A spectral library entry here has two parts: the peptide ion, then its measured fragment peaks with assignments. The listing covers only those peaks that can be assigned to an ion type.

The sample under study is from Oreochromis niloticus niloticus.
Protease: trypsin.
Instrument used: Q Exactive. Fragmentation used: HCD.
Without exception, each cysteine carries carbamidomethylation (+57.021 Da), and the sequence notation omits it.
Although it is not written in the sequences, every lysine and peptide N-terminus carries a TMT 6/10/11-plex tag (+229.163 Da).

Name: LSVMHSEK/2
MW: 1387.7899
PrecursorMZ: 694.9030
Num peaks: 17
110.072 41 imm H
230.171 100 cleaved tag
356.204 7 y4-H2O²⁺
365.209 13 y4²⁺
376.276 54 y1
430.288 29 b2
501.360 12 a3
505.320 31 y2
529.356 20 b3
592.352 83 y3
660.397 22 b4
729.411 51 y4
769.461 9 a5
797.456 13 b5
860.451 30 y5
959.520 13 y6
1013.531 8 b7
Certainty: confident, 99%

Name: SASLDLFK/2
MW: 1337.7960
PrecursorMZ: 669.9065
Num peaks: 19
120.081 22 imm F
230.171 100 cleaved tag
289.208 10 a1
317.203 17 b1
360.245 6 a2
367.231 7 y4-H2O²⁺
376.277 58 y1
388.241 11 b2
475.273 12 b3
523.346 13 y2
588.359 6 b4
636.430 29 y3
660.903 8 prec-H2O²⁺
703.384 46 b5
751.458 10 y4
816.470 13 b6
951.576 7 y6
963.546 6 b7
1022.614 6 y7
Certainty: confident, 99%

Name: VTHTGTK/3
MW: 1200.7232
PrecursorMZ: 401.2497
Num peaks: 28
110.072 100 imm H
159.077 5 TG internal
230.171 31 cleaved tag
239.114 5 TH internal
258.671 5 y3-H2O²⁺
275.172 2 b3-H2O²⁺
284.177 11 b3²⁺
301.244 7 a1
309.195 2 y4-H2O²⁺
325.695 5 b4-H2O²⁺
329.239 16 b1
334.700 6 b4²⁺
354.206 3 b5-H2O²⁺
363.212 3 b5²⁺
376.277 20 y1
377.724 5 y5-H2O²⁺
395.246 21 prec-H2O³⁺
412.276 7 b2-H2O
413.736 3 b6²⁺
430.288 34 b2
459.314 2 y2-H2O
477.325 14 y2
516.336 3 y3-H2O
534.346 31 y3
539.352 4 a3
567.347 6 b3
617.384 2 y4-H2O
635.394 11 y4
Certainty: confident, 99%